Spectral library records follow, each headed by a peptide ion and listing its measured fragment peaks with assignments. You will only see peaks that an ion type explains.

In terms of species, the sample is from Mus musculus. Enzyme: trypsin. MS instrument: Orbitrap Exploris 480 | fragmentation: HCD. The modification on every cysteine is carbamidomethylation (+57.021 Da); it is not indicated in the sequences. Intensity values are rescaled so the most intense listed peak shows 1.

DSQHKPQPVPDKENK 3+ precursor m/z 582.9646
110.071=0.474 = immonium H, 129.103=0.281 = y1-H2O, 147.114=0.086 = y1, 175.071=0.131 = a2, 203.065=0.100 = b2, 226.119=0.201 = PQ internal, 266.160=0.175 = HK internal, 365.691=0.121 = y6^2, 390.199=0.121 = y3, 402.689=0.099 = b7-NH3^2,
459.720=0.160 = b8^2, 468.182=0.195 = b4, 470.226=0.165 = PDKE internal, 509.260=0.188 = b9^2, 518.298=0.179 = y4, 596.281=0.182 = b5, 712.360=0.119 = y6-H2O, 713.358=0.153 = y6-NH3, 730.372=1.000 = y6, 821.389=0.147 = b7,
926.487=0.134 = y8
Assignment confidence: 99%